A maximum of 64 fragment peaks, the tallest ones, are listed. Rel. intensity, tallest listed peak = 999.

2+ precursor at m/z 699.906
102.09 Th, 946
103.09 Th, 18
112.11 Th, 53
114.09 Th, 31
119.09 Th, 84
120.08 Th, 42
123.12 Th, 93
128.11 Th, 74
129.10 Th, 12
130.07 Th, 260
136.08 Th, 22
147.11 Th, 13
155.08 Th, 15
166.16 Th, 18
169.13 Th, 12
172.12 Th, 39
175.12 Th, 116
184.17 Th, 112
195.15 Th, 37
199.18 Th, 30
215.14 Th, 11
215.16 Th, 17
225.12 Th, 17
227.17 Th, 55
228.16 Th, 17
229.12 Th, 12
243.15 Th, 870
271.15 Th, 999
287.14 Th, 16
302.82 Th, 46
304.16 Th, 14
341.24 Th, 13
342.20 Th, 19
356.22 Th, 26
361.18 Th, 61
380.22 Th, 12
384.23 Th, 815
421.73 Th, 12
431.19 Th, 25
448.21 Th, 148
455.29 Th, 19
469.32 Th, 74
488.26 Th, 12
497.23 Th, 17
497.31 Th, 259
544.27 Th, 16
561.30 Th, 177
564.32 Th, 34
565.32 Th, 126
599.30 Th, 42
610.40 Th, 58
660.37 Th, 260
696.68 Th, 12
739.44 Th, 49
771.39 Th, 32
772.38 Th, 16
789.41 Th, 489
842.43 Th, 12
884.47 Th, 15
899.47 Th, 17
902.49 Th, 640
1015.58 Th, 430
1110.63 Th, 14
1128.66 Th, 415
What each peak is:
- a1, 112.11
- y1, 175.12
- LL-CO internal, 199.18
- LL internal, 227.17
- EV internal, 229.12
- a2, 243.15
- b2, 271.15
- y2, 304.16
- LEV internal, 342.20
- y3, 361.18
- b3, 384.23
- y4-NH3, 431.19
- y4, 448.21
- a4, 469.32
- b4, 497.31
- y5-NH3, 544.27
- y5, 561.30
- b5, 610.40
- y6, 660.37
- b6, 739.44
- y7-H2O, 771.39
- y7-NH3, 772.38
- y7, 789.41
- y8-H2O, 884.47
- y8, 902.49
- y9, 1015.58
- y10, 1128.66
Match: (+26)-LMLLLEVISGER (probable, 85%); or other (outside chance, 15%)
Modified residues: an acetaldehyde adduct on the N-terminus
Order not shown by the fragments: L1-M2

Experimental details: Organism: Mus musculus. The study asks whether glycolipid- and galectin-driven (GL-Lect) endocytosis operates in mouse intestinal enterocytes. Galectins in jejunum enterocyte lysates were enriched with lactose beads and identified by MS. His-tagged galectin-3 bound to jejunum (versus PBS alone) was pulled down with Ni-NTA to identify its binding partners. The sample was digested using trypsin. These are HCD spectra.